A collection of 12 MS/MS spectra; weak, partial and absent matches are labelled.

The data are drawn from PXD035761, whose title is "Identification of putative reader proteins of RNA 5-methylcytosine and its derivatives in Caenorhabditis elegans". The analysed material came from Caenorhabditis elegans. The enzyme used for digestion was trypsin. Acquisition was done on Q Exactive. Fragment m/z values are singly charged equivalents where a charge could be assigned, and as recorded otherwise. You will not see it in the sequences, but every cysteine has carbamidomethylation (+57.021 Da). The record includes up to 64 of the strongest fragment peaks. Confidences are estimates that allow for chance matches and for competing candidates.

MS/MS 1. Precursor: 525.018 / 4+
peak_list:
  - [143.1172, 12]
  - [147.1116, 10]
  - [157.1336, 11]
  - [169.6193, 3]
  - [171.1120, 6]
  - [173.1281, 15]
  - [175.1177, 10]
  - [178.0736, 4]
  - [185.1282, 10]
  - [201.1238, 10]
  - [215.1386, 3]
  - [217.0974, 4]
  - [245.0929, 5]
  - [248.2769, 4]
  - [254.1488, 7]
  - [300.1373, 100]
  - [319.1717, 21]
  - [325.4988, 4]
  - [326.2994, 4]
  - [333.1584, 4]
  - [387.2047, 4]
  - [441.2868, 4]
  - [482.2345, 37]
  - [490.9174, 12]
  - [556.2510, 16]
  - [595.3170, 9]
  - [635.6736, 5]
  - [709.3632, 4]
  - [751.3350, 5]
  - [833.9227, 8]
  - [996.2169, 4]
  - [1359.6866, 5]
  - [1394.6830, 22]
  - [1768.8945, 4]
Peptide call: no reliable match

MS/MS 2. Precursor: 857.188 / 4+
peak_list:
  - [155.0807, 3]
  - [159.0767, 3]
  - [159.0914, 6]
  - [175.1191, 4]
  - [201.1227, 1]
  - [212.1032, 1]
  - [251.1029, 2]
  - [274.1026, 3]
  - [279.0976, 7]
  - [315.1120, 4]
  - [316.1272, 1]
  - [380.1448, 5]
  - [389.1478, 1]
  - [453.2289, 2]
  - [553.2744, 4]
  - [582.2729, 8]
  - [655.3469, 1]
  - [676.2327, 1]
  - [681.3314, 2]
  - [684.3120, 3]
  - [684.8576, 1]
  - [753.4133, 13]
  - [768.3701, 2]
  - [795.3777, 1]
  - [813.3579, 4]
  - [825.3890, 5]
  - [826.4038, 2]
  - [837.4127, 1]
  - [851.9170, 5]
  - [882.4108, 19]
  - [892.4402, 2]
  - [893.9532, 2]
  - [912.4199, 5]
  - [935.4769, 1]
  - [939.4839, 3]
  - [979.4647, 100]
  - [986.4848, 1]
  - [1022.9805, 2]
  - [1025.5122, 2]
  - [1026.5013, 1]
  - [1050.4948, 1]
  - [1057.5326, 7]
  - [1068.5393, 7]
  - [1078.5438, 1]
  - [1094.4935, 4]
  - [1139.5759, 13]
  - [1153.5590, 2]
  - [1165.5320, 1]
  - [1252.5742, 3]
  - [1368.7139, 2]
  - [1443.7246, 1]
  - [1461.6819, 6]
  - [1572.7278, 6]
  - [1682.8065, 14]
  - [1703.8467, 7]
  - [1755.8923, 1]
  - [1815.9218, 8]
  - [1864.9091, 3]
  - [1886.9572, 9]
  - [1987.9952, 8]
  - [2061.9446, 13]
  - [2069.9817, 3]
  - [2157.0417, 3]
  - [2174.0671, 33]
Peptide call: KLDEPAVWEALGETALLQGNHQIVEMSYQR 0.99
Modifications: none; Formula: C151H237N41O48S; Calculated monoisotopic mass: 3424.7085 Da; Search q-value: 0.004; Protein's organism: Caenorhabditis elegans
Fragment ions: 175.1191 y1 | 553.2744 y4 | 684.3120 y5 | 813.3579 y6 | 912.4199 y7 | 1025.5122 y8 | 1153.5590 y9 | 1461.6819 y12 | 795.3777 y13^2 | 851.9170 y14^2 | 1815.9218 y15 | 1886.9572 y16 | 1987.9952 y17 | 2174.0671 y19 | 753.4133 b7 | 939.4839 b8 | 1068.5393 b9 | 1139.5759 b10 | 655.3469 b12^2 | 1572.7278 y13-NH3 | 935.4769 y16-NH3^2 | 2157.0417 y19-NH3 | 1078.5438 y19-H2O^2 | 159.0914 imm. W

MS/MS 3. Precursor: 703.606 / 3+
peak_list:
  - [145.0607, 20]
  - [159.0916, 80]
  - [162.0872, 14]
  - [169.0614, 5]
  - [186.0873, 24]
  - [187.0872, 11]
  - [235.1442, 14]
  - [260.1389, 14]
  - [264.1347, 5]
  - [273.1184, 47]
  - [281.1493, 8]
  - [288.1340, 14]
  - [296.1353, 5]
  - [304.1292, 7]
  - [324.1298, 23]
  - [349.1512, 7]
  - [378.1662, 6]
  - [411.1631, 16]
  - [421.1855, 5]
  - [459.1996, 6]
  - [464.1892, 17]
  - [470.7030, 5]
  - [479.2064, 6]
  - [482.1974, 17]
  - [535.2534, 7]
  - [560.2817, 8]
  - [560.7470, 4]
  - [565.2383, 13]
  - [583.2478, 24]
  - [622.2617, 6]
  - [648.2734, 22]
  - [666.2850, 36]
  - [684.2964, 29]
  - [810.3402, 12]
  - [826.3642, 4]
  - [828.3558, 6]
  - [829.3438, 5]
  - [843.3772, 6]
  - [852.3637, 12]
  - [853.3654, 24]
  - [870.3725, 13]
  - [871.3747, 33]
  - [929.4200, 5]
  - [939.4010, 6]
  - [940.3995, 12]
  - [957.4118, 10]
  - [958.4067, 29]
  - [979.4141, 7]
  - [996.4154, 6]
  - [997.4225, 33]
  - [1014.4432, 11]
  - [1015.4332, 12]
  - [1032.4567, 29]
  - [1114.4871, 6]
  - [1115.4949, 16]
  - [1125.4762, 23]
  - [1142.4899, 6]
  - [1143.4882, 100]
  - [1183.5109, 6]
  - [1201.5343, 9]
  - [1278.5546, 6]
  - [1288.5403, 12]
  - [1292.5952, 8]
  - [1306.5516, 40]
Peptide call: CKDTMDSYECDCPVNSK 0.60
Fragment ions: 979.4141 y8

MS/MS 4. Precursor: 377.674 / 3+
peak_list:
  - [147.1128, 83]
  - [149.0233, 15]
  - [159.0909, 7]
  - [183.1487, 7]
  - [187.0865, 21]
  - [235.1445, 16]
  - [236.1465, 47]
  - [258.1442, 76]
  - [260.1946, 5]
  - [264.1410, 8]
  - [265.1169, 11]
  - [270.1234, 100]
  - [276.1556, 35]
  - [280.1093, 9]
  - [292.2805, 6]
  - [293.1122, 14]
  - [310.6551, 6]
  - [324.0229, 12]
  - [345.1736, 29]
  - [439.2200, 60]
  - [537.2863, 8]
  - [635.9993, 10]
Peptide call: unidentified

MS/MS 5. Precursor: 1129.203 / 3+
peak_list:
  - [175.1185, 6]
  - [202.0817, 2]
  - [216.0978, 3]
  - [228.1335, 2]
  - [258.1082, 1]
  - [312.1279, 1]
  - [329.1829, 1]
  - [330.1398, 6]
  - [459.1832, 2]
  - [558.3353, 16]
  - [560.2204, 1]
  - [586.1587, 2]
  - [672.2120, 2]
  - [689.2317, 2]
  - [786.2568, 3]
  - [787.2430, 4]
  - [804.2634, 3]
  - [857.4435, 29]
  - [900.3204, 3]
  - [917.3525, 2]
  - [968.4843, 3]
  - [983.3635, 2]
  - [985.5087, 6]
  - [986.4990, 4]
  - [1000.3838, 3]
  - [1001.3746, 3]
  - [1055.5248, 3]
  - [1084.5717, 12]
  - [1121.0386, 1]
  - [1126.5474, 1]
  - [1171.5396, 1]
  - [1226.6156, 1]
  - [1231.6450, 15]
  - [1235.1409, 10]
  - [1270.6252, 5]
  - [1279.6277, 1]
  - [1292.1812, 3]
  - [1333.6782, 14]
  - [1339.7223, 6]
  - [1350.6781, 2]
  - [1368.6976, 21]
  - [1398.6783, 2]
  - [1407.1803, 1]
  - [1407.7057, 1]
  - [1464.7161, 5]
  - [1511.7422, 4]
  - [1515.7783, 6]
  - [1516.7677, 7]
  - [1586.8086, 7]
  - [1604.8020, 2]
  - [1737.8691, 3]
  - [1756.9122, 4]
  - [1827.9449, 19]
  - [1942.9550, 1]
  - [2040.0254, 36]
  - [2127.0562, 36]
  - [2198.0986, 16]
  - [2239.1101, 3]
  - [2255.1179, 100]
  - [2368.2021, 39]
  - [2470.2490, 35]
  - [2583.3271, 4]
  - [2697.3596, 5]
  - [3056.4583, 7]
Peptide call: NSQEDDDLTIGASPDAGLAFHFVQPSDANVVR 0.99
Modifications: none; Formula: C145H221N41O53; Calculated monoisotopic mass: 3384.5858 Da; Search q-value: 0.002; Protein's organism: Caenorhabditis elegans
Fragment ions: 175.1185 y1 | 558.3353 y5 | 857.4435 y8 | 985.5087 y9 | 1084.5717 y10 | 1231.6450 y11 | 1368.6976 y12 | 1515.7783 y13 | 1586.8086 y14 | 1756.9122 y16 | 1827.9449 y17 | 1942.9550 y18 | 2040.0254 y19 | 2127.0562 y20 | 2198.0986 y21 | 2255.1179 y22 | 2368.2021 y23 | 1235.1409 y24^2 | 2697.3596 y26 | 3056.4583 y29 | 202.0817 b2 | 330.1398 b3 | 459.1832 b4 | 689.2317 b6 | 804.2634 b7 | 917.3525 b8 | 968.4843 y9-NH3 | 1350.6781 y12-H2O | 1055.5248 y20-NH3^2 | 1226.6156 y24-NH3^2 | 312.1279 b3-H2O | 672.2120 b6-NH3 | 786.2568 b7-H2O | 787.2430 b7-NH3 | 900.3204 b8-NH3 | 1000.3838 b9-H2O | 1001.3746 b9-NH3 | 216.0978 internal SQ | 228.1335 internal VQ | 258.1082 internal QE | 329.1829 internal IGAS

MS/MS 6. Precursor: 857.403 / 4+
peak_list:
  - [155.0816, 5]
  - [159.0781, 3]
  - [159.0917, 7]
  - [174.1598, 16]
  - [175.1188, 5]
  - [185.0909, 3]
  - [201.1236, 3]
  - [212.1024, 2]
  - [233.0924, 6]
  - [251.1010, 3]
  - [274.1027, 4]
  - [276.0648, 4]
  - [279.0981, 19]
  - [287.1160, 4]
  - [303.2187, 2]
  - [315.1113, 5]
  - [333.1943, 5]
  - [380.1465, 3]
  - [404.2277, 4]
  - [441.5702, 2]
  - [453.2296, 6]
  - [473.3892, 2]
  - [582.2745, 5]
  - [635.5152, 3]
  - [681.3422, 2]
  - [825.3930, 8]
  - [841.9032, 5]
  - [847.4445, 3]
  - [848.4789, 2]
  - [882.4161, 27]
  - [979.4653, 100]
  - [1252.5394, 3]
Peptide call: YDTPGCPTLPHHLIALCDISADPGGSVEFMR 0.90
Modifications: only the fixed ones; Formula: C149H228N40O47S3; Calculated monoisotopic mass: 3425.5843 Da; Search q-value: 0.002; Protein's organism: Caenorhabditis elegans
Fragment ions: 175.1188 y1 | 453.2296 y3 | 582.2745 y4 | 681.3422 y5 | 825.3930 y7 | 882.4161 y8 | 979.4653 y9 | 279.0981 b2 | 380.1465 b3 | 251.1010 a2 | 155.0816 internal PG | 159.0781 internal SA | 201.1236 internal IS | 212.1024 internal PGG | 274.1027 internal SAD | 276.0648 internal CD | 315.1113 internal PGC

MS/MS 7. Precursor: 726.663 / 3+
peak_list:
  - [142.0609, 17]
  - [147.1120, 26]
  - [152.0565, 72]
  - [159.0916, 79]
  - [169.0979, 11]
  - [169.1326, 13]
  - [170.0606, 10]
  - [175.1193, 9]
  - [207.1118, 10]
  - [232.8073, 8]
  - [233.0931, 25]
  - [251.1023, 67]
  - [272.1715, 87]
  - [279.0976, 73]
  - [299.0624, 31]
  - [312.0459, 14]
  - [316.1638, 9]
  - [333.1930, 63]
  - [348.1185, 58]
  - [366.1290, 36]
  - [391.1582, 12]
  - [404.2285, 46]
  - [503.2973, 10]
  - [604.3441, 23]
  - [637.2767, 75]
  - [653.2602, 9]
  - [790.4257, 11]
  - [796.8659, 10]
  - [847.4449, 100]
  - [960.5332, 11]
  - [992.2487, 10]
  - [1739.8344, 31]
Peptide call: no peptide assigned

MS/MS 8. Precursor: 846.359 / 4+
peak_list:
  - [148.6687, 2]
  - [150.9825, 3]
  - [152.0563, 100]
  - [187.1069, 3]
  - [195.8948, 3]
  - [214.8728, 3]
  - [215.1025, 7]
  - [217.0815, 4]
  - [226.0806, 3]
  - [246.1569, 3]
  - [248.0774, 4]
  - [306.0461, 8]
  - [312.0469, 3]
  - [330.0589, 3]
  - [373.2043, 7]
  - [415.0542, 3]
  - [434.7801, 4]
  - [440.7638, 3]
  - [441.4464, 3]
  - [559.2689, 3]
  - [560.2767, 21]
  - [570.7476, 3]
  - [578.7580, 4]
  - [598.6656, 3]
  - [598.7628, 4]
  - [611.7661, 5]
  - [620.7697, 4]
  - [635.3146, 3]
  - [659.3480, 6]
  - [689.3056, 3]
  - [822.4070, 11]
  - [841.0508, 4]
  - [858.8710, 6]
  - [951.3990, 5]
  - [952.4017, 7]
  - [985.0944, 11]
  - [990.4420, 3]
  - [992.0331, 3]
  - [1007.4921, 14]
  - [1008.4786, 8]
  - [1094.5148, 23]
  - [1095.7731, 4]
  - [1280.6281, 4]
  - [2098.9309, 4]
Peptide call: VDDTTDEDEINDVKDETMEEQKEDGEPEK 0.60
Fragment ions: 373.2043 y3 | 187.1069 y3^2 | 559.2689 y5 | 215.1025 b2 | 952.4017 y16-H2O^2

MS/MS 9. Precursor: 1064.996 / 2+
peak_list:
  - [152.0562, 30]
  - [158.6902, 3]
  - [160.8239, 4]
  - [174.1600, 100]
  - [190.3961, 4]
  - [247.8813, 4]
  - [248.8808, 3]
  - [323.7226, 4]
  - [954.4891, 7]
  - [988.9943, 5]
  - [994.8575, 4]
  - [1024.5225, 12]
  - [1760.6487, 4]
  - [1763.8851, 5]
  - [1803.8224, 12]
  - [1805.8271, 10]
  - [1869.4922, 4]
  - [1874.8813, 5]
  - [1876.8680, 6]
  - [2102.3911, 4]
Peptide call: not identified

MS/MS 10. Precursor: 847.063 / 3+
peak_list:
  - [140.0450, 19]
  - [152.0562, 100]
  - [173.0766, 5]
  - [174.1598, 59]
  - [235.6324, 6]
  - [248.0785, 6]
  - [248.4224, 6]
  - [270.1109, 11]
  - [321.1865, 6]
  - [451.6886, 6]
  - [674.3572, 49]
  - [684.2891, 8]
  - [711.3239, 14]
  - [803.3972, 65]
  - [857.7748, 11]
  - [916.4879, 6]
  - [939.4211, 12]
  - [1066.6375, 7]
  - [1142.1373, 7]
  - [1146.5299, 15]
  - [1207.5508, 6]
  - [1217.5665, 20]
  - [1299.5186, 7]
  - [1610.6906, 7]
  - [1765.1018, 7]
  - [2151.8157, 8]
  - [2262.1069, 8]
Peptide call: LHCTAQPMPDGLADDIEGGTVNAR isolated at M+1 0.90
Modifications: only the fixed ones; Formula: C104H168N32O38S2; Calculated monoisotopic mass: 2537.1639 Da
Fragment ions: 674.3572 y7 | 803.3972 y8 | 916.4879 y9 | 1146.5299 y11 | 1217.5665 y12 | 711.3239 b6 | 939.4211 b8

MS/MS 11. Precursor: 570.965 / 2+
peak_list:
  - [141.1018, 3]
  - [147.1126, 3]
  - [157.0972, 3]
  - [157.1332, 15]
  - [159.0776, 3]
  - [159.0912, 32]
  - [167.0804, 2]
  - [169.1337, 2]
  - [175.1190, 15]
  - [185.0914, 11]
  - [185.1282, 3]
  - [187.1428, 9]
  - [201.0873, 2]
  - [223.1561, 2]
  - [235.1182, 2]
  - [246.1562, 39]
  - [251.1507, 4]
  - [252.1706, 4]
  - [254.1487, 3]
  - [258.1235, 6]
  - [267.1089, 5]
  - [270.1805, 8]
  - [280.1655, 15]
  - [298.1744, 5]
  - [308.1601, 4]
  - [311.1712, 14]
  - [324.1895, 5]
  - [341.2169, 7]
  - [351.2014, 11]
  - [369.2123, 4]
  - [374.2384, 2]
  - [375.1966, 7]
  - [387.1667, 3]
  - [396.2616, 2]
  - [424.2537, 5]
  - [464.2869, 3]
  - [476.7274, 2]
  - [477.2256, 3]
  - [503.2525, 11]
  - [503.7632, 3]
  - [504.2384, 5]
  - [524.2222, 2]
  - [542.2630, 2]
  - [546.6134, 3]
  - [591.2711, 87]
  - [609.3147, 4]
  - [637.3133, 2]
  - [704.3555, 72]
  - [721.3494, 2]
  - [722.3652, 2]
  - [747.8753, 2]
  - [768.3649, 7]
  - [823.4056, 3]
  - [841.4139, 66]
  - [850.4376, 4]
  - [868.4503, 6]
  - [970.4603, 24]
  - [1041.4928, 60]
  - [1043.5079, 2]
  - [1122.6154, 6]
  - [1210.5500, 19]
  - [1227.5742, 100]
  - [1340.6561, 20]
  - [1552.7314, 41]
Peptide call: unassigned

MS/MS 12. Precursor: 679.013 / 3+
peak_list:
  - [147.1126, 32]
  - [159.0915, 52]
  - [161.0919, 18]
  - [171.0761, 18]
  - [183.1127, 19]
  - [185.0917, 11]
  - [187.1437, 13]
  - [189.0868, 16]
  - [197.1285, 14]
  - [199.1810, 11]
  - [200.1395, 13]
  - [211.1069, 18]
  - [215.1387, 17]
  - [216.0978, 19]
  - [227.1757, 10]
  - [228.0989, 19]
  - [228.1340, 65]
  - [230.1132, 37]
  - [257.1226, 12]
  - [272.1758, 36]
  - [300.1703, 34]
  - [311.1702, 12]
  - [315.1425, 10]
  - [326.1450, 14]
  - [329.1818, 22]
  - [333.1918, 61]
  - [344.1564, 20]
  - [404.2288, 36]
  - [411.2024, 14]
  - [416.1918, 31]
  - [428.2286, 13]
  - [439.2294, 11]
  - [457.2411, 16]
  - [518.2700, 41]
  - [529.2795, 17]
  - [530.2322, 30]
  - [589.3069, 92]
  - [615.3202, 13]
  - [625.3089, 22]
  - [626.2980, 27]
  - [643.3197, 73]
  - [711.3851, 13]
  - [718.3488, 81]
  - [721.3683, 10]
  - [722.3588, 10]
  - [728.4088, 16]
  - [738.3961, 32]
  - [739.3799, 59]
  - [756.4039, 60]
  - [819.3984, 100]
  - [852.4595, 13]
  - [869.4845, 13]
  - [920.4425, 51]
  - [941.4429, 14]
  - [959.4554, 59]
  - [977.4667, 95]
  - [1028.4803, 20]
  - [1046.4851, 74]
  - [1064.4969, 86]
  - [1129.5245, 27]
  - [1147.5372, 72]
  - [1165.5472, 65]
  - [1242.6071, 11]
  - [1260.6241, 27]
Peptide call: unknown